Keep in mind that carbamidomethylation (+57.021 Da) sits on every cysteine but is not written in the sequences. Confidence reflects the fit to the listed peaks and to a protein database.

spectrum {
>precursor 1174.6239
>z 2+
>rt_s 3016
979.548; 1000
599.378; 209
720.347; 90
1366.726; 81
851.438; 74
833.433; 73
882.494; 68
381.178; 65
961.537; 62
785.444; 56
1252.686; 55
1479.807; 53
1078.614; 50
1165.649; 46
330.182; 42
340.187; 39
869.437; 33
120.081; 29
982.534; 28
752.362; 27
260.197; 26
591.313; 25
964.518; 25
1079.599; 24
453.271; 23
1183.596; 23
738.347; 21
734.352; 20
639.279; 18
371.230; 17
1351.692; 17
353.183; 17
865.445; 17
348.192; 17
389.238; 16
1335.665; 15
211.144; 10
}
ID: VTFYGSTLLNSSVPPGEPLEIK
Match confidence: almost certain, 99%
Modifications: none | Elemental formula: C108H170N24O34 | Theoretical neutral mass: 2347.2311 Da | Precursor error: +0.9 ppm | From protein: Mitochondrial 10-formyltetrahydrofolate dehydrogenase (ALDH1L2, Q3SY69) | Location: 264-285 | Protein's organism: Homo sapiens | Observed mass: 2347.233 Da | Order not shown by the fragments: V1-F3, Y4-L8, G16-E17, P18-L19, I21-K22
Assigned peaks: 120.081 imm F | 211.144 int(PL) | 260.197 y2 | 330.182 b3-H2O | 340.187 int(EPL) | 348.192 b3 | 371.230 y3-H2O | 381.178 int(PPGE) | 389.238 y3 | 453.271 int(PLEI) | 591.313 int(PPGEPL) | 599.378 y5 | 738.347 b7-H2O | 785.444 y7 | 851.438 b8-H2O | 869.437 b8 | 882.494 y8 | 961.537 y9-H2O | 964.518 b9-H2O | 979.548 y9 | 982.534 b9 | 1078.614 y10 | 1165.649 y11 | 1183.596 b11 | 1252.686 y12 | 1351.692 b13-H2O | 1366.726 y13 | 1479.807 y14

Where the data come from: The sample is from Homo sapiens. Fragmentation | HCD.